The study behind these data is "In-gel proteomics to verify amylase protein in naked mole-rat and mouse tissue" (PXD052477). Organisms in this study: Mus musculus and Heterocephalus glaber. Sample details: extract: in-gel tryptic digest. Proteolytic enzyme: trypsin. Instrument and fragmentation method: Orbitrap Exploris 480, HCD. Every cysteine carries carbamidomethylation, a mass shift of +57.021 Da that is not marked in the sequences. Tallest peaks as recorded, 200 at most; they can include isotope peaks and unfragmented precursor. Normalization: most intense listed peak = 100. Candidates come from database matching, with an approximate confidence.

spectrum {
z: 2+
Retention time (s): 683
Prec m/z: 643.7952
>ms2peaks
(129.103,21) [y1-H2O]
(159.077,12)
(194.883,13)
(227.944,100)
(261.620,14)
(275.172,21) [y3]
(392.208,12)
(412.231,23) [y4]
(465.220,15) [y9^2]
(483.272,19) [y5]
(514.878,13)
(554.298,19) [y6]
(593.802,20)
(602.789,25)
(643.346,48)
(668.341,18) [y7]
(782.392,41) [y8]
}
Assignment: EDLM(ox)NNAAHAGK (confidence 99%)
PTMs: oxidation on M4 | Theoretical neutral mass: 1285.5721 Da | Mass error: +2.9 ppm | Explained intensity: 41% | Bond coverage: 7 of 11 | Precursor neutral mass: 1285.576 Da | Residues the ladder does not order: E1-L3, A10-K12